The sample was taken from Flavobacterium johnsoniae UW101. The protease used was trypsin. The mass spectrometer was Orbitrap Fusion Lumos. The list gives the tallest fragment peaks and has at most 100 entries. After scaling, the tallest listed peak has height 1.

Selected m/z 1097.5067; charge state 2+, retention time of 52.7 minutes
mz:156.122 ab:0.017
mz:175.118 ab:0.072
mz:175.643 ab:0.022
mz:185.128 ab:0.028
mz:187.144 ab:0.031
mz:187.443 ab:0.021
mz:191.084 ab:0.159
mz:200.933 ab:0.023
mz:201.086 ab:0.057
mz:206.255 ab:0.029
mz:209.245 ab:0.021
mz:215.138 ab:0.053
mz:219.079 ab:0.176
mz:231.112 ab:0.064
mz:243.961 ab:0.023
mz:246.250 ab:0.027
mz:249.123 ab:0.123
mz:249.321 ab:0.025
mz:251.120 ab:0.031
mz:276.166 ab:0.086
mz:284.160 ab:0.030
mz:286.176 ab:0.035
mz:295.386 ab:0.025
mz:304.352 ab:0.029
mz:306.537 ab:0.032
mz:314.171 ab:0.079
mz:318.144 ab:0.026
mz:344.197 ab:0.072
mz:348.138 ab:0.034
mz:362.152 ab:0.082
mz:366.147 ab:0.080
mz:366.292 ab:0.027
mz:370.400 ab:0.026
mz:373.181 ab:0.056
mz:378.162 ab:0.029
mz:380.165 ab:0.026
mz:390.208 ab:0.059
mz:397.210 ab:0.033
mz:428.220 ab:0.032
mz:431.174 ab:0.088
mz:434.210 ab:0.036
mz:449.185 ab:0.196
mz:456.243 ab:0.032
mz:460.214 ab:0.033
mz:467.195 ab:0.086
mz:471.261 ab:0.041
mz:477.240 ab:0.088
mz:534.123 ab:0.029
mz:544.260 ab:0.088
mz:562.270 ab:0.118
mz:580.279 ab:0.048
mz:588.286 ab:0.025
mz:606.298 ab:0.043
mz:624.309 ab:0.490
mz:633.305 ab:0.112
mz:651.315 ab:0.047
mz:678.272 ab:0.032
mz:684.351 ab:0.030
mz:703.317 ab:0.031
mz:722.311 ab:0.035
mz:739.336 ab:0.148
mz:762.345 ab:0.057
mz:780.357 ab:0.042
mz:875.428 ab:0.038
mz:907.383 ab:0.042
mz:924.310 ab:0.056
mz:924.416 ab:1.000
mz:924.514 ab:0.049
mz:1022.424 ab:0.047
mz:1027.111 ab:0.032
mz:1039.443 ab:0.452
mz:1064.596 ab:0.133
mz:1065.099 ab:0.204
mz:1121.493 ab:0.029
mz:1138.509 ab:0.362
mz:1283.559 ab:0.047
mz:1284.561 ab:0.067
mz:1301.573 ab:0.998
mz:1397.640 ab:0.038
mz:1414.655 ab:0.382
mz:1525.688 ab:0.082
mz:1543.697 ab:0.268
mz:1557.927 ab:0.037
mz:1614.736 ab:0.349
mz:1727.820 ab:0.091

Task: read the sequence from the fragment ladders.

Precursor at m/z 1097.5067 and 2+, hence neutral mass 2192.999 Da.

y ladder from the C-terminus, baseline water + proton = 19.018:
y1 175.118: +156.100 = R
y2 276.166: +101.048 = T
y3 390.208: +114.042 = N
y4 477.240: +87.032 = S
y5 624.309: +147.069 = F
y6 739.336: +115.027 = D
y8 924.416: +185.080 = maybe A + N, or G + Q; order not shown
y9 1039.443: +115.027 = D
y10 1138.509: +99.066 = V
y11 1301.573: +163.064 = Y
y12 1414.655: +113.082 = L/I
y13 1543.697: +129.042 = E
y14 1614.736: +71.039 = A
y15 1727.820: +113.084 = L/I
What is left from the last y ion to MH+: 466.19 = a stretch that the mass alone does not identify

b-ion ladder, read starting at the N-terminus, from a single proton (1.007):
b2 219.079: +218.072 = maybe A + M(+15.99), or M + S; order not shown
b3 366.147: +147.068 = F
b4 467.195: +101.048 = T
b5 580.279: +113.084 = L/I
b6 651.315: +71.036 = A
b7 780.357: +129.042 = E

Result: (218.072 Da)FTLAELYVD(185.080 Da)DFSNTR, incomplete where a mass is shown. Each L may be isoleucine.

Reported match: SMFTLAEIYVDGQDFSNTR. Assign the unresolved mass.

218.072 Da is SM, whose residues add up to 218.073.
185.080 Da is GQ, whose residues add up to 185.080.
Peptide mass: 2193.005 Da (calculated).

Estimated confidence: near certain
Fragment assignments:
175.118	y1
276.166	y2
390.208	y3
477.240	y4
624.309	y5
739.336	y6
924.416	y8
1039.443	y9
1138.509	y10
1301.573	y11
1414.655	y12
1543.697	y13
1614.736	y14
1727.820	y15
219.079	b2
366.147	b3
467.195	b4
580.279	b5
651.315	b6
780.357	b7
373.181	y3-NH3
460.214	y4-NH3
606.298	y5-H2O
722.311	y6-NH3
907.383	y8-NH3
1022.424	y9-NH3
1121.493	y10-NH3
1283.559	y11-H2O
1397.640	y12-NH3
1525.688	y13-H2O
348.138	b3-H2O
449.185	b4-H2O
562.270	b5-H2O
633.305	b6-H2O
762.345	b7-H2O
875.428	b8-H2O
191.084	a2
185.128	internal-LA
187.144	internal-TL-CO
201.086	internal-AE
215.138	internal-TL
231.112	internal-FT-H2O
249.123	internal-FT
286.176	internal-TLA
314.171	internal-LAE
362.152	internal-MFT-H2O
380.165	internal-MFT
1284.561	y11-H2O iso1